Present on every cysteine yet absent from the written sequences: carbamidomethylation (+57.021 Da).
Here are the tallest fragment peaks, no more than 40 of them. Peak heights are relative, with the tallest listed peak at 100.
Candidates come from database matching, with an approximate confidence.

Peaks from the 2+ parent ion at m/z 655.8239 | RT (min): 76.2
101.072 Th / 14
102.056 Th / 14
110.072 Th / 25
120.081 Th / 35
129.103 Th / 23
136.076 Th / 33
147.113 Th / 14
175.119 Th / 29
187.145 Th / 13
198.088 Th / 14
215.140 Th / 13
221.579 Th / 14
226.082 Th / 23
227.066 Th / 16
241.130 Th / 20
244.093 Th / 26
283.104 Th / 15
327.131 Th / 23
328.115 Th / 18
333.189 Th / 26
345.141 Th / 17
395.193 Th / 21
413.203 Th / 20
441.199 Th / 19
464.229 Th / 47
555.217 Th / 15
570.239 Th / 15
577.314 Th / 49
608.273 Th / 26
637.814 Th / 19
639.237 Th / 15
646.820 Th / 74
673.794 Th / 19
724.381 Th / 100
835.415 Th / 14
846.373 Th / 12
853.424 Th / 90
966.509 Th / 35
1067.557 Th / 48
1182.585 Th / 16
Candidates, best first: {"QDTLEFLMASR": "high, 99%"}
Modifications: none | Molecular formula: C56H91N15O19S | Calculated mass: 1309.6336 Da | Error: -0.3 ppm | Backbone bonds with an ion: 9 of 10 | Taxon: Homo sapiens | Measured neutral mass: 1309.633 Da | Order not fixed by the main ion series: A9-S10
Fragment ions: 175.12 = y1+ +R; 333.19 = y3+ +AS; 464.23 = y4+ +M; 577.31 = y5+ +L; 724.38 = y6+ +F; 853.42 = y7+ +E; 966.51 = y8+ +L; 1067.56 = y9+ +T; 1182.59 = y10+ +D; 244.09 = b2+ +QD; 345.14 = b3+ +T; 835.42 = y7-H2O+; 226.08 = b2-H2O+; 227.07 = b2-NH3+; 327.13 = b3-H2O+; 328.12 = b3-NH3+; 441.20 = b4-NH3+; 570.24 = b5-NH3+; 101.07 = a1+; 646.82 = prec-H2O++; 187.15 = int. TL-CO; 215.14 = int. TL; 102.06 = immonium E; 120.08 = immonium F

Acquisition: The sample was taken from Homo sapiens. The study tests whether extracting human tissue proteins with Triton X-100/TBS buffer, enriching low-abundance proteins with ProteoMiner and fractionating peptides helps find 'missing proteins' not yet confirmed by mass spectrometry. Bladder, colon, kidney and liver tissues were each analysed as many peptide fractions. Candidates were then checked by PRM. Sample details: material: kidney tissue; method: LC-MS/MS, Q Exactive HF. The method of fragmentation was HCD.